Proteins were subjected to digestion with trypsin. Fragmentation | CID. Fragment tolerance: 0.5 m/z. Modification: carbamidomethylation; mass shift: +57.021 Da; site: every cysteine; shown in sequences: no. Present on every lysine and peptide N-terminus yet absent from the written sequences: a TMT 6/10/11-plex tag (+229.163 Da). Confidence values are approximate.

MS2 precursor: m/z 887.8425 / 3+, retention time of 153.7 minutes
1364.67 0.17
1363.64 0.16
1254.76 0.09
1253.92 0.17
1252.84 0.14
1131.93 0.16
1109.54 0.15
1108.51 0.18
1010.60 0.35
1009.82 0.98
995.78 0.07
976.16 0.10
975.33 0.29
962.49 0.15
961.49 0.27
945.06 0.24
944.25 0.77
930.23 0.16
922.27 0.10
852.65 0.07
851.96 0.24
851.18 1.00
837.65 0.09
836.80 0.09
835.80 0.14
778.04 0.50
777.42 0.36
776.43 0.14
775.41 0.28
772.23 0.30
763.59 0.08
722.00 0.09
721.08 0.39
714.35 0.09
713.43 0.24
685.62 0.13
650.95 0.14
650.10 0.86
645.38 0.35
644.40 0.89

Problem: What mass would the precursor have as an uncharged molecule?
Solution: 2660.506 Da. Working: subtract the proton mass 1.00728 from the m/z, then multiply by 3.

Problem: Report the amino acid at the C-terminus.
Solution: Lysine [K].

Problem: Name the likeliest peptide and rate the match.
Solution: GLPTDKIDAALFWMPNGK (0.99)

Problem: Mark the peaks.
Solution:
| m/z | ion |
|---|---|
| 644.40 | y4 |
| 775.41 | y5 +M |
| 961.49 | y6 +W |
| 1108.51 | y7 +F |
| 1363.64 | y10 +AAL |
| 975.33 | y13++ +KID |
| 1131.93 | y16++ +PTD |
| 713.43 | b5 |
| 650.10 | b8++ +KID |
| 685.62 | b9++ +A |
| 721.08 | b10++ +A |
| 777.42 | b11++ +L |
| 851.18 | b12++ +F |
| 944.25 | b13++ +W |
| 1009.82 | b14++ +M |
| 645.38 | y4 13C |
| 714.35 | b5 13C |
| 776.43 | y5 13C |
| 962.49 | y6 13C |
| 1109.54 | y7 13C |
| 1364.67 | y10 13C |

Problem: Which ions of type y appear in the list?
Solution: y4, y5, y6, y7, y10, y13 and y16.